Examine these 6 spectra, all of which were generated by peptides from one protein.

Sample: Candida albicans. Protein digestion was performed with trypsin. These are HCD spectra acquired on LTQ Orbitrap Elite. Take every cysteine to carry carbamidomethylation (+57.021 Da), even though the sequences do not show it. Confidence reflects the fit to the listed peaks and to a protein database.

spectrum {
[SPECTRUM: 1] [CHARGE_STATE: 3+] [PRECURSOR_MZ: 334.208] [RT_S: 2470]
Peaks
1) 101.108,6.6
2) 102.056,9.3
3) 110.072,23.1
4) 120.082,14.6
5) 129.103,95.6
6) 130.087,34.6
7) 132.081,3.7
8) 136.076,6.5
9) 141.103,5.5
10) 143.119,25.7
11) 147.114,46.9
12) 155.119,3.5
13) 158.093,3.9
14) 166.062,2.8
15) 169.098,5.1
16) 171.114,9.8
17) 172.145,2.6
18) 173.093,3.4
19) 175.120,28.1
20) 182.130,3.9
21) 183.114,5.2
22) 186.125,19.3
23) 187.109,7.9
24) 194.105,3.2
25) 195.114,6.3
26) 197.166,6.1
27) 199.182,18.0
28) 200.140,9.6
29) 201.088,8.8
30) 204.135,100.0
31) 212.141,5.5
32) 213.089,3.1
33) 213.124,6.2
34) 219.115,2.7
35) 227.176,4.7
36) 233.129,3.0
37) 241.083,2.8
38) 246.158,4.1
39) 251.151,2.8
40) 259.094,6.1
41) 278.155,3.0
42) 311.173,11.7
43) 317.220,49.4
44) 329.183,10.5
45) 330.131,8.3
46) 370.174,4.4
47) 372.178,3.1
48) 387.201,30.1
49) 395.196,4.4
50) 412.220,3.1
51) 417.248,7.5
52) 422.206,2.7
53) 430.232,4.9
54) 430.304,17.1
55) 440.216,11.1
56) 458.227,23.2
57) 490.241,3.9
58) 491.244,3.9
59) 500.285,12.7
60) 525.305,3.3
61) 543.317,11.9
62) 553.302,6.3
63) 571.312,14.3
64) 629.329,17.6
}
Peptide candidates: {"KAEEILLGK": 0.99}
Peaks accounted for: [(101.108, "a1"), (102.056, "imm(E)"), (129.103, "y1-H2O"), (130.087, "y1-NH3"), (143.119, "int(LG-CO)"), (147.114, "y1"), (171.114, "int(LG)"), (172.145, "a2"), (173.093, "int(AE-CO)"), (182.130, "b2-H2O"), (183.114, "b2-NH3"), (186.125, "y2-H2O"), (187.109, "y2-NH3"), (199.182, "int(IL-CO)"), (200.140, "b2"), (201.088, "int(AE)"), (204.135, "y2"), (227.176, "int(IL)"), (241.083, "int(EE-H2O)"), (259.094, "int(EE)"), (311.173, "b3-H2O"), (317.220, "y3"), (329.183, "b3"), (330.131, "int(AEE)"), (372.178, "int(EEI)"), (430.232, "a4"), (430.304, "y4"), (440.216, "b4-H2O"), (458.227, "b4"), (543.317, "a5"), (553.302, "b5-H2O"), (571.312, "b5")]

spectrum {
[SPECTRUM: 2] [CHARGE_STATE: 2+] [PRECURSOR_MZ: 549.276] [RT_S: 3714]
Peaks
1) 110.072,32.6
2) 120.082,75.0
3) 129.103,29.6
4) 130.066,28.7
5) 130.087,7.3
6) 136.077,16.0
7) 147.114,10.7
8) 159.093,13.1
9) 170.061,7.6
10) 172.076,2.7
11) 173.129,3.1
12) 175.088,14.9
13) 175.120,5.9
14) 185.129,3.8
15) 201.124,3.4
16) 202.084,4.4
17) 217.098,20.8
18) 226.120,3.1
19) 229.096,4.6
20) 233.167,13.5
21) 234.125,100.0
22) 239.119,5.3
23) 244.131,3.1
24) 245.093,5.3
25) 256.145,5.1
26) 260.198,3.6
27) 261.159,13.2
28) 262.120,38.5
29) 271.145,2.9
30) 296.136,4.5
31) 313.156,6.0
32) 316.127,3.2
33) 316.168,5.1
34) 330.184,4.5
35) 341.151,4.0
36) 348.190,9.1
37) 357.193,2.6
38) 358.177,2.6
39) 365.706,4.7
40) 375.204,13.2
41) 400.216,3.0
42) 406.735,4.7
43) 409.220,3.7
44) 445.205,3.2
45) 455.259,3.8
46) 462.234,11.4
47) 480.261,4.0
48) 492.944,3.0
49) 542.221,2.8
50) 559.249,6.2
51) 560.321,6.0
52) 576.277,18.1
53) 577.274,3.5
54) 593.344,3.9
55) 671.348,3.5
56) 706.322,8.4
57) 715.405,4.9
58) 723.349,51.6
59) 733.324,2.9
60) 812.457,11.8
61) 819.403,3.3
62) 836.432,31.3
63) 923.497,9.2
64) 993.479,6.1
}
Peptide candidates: {"NFIFNNSNK": 0.99}
Peaks accounted for: [(120.082, "imm(F)"), (129.103, "y1-H2O"), (130.087, "y1-NH3"), (147.114, "y1"), (202.084, "int(NS)"), (229.096, "int(NN)"), (234.125, "a2"), (244.131, "y2-NH3"), (245.093, "b2-NH3"), (261.159, "y2"), (262.120, "b2"), (316.127, "int(NNS)"), (348.190, "y3"), (357.193, "b3-H2O"), (358.177, "b3-NH3"), (375.204, "b3"), (445.205, "y4-NH3"), (462.234, "y4"), (559.249, "y5-NH3"), (576.277, "y5"), (706.322, "y6-NH3"), (723.349, "y6"), (819.403, "y7-NH3"), (836.432, "y7")]

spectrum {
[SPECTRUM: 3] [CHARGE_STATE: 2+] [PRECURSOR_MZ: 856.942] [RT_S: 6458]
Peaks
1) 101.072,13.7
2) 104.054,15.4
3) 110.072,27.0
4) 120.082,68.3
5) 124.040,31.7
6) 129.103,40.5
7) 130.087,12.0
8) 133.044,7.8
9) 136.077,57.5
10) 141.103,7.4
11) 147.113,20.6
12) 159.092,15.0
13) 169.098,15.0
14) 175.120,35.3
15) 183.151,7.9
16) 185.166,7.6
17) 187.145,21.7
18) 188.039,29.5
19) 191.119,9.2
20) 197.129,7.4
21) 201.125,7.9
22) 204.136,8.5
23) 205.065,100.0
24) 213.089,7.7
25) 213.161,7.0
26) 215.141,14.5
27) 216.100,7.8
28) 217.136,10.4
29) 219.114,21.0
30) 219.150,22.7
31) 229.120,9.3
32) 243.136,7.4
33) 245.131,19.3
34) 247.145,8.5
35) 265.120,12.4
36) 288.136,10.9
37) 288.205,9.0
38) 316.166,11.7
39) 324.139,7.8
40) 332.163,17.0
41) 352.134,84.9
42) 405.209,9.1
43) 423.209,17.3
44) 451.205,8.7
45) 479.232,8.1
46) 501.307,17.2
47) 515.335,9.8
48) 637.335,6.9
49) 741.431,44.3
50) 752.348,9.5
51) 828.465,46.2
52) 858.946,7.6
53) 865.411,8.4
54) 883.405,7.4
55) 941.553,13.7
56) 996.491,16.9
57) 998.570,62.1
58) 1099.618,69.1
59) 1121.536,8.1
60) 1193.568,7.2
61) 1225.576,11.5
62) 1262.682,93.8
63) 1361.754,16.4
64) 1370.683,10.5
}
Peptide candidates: {"GM(ox)FVYTGLSPEQVIR": 0.99}
Peaks accounted for: [(101.072, "imm(Q)"), (104.054, "imm(M)"), (120.082, "imm(F)"), (136.077, "imm(Y)"), (175.120, "y1"), (185.166, "int(VI-CO)"), (201.125, "int(LS)"), (205.065, "b2"), (213.161, "int(VI)"), (219.150, "int(FV-CO)"), (247.145, "int(FV)"), (265.120, "int(YT)"), (288.136, "b3-CH4SO"), (288.205, "y2"), (324.139, "a3"), (352.134, "b3"), (423.209, "a4"), (451.205, "b4"), (515.335, "y4"), (741.431, "y6"), (828.465, "y7"), (941.553, "y8"), (998.570, "y9"), (1099.618, "y10"), (1262.682, "y11"), (1361.754, "y12")]

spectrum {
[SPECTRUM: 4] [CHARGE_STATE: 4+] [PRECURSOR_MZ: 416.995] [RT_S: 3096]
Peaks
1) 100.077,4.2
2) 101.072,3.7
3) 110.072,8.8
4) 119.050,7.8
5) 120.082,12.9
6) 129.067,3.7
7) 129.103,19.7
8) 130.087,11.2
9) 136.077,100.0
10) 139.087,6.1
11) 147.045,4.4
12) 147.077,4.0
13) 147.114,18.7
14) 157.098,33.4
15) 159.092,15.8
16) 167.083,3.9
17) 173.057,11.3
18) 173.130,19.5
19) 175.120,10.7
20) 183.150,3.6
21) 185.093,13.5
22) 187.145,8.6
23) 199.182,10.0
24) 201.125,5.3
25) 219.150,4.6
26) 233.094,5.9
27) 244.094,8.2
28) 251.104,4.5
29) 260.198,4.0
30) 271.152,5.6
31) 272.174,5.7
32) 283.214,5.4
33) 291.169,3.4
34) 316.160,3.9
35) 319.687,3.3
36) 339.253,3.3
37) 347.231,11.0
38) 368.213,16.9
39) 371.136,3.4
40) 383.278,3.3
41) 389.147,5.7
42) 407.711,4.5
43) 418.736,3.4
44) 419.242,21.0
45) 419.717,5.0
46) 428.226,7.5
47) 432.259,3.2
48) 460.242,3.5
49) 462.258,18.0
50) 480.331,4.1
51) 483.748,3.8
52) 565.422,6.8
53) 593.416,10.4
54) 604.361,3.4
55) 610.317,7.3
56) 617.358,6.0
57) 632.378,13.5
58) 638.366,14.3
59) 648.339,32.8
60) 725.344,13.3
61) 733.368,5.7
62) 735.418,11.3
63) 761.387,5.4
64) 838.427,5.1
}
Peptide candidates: {"LIRPIYSSPPIHGSK": 0.99}
Peaks accounted for: [(110.072, "imm(H)"), (129.103, "y1-H2O"), (130.087, "y1-NH3"), (136.077, "imm(Y)"), (147.114, "y1"), (199.182, "a2"), (291.169, "y3"), (319.687, "y6(2+)"), (368.213, "y7(2+)"), (383.278, "b3"), (428.226, "y4"), (480.331, "b4"), (565.422, "a5"), (593.416, "b5"), (638.366, "y6"), (735.418, "y7")]

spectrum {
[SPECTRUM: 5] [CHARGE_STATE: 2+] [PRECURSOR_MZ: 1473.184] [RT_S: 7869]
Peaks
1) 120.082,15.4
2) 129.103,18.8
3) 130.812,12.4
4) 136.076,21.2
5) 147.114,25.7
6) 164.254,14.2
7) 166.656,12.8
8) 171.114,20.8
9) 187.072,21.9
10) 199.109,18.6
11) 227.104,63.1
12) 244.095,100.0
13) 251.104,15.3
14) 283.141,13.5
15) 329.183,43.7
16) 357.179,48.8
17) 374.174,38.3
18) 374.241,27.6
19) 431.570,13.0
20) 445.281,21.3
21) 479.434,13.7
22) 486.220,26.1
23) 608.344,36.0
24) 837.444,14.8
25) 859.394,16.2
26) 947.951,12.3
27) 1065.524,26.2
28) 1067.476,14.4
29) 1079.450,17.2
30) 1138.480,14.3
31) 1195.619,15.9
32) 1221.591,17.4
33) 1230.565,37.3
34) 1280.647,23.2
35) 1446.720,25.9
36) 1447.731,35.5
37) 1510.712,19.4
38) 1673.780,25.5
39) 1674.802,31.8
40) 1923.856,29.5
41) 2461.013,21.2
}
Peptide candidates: {"DAGLEPEFYSYYETSKNDLDYANLK": 0.99}
Peaks accounted for: [(120.082, "imm(F)"), (129.103, "y1-H2O"), (136.076, "imm(Y)"), (147.114, "y1"), (171.114, "int(GL)"), (187.072, "b2"), (199.109, "int(EP-CO)"), (227.104, "int(EP)"), (244.095, "b3"), (251.104, "int(YS)"), (329.183, "a4"), (357.179, "b4"), (374.174, "int(PEF)"), (374.241, "y3"), (445.281, "y4"), (486.220, "b5"), (608.344, "y5"), (859.394, "b8"), (1065.524, "y9"), (1230.565, "y20(2+)"), (1280.647, "y11"), (1510.712, "y13"), (1673.780, "y14")]

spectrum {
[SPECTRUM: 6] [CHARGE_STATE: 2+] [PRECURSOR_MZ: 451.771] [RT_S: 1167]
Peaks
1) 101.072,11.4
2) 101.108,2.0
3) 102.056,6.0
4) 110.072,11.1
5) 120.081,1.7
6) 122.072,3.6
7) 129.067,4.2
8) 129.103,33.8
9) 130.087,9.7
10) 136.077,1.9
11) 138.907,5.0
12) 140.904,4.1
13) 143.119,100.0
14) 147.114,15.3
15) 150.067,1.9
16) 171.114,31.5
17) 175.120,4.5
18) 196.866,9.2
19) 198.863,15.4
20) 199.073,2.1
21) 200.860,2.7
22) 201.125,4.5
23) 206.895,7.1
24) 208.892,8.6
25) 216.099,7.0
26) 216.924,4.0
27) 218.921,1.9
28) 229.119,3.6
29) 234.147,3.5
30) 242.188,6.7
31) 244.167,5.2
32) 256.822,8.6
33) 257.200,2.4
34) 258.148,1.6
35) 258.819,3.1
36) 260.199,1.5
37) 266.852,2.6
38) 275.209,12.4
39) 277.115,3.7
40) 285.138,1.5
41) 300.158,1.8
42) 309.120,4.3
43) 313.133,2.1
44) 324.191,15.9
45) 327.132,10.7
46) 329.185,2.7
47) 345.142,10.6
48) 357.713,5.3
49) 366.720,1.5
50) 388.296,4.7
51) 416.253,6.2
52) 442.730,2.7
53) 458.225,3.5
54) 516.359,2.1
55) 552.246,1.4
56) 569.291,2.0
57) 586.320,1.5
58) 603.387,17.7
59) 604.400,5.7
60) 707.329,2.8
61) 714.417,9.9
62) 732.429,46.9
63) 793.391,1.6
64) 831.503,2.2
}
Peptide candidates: {"AVESQLKK": 0.99}
Peaks accounted for: [(101.072, "imm(Q)"), (101.108, "imm(K)"), (102.056, "imm(E)"), (129.103, "y1-H2O"), (130.087, "y1-NH3"), (143.119, "a2"), (147.114, "y1"), (171.114, "b2"), (201.125, "int(VE-CO)"), (216.099, "int(SQ)"), (229.119, "int(VE)"), (242.188, "int(LK)"), (257.200, "y2-H2O"), (275.209, "y2"), (300.158, "b3"), (327.132, "int(ESQ-H2O)"), (329.185, "int(SQL)"), (345.142, "int(ESQ)"), (357.713, "y6-H2O(2+)"), (366.720, "y6(2+)"), (388.296, "y3"), (416.253, "y7(2+)"), (458.225, "int(ESQL)"), (516.359, "y4"), (603.387, "y5"), (714.417, "y6-H2O"), (732.429, "y6"), (831.503, "y7")]

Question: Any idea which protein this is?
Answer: Aspartate transaminase (AAT1, A0A1D8PHC9).

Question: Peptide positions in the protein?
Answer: KAEEILLGK (79-87), NFIFNNSNK (108-116), DAGLEPEFYSYYETSKNDLDYANLK (173-197), AVESQLKK (310-317), LIRPIYSSPPIHGSK (318-332), GMFVYTGLSPEQVIR (385-399).

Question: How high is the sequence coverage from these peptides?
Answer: Covered residues: 81/437 (19%).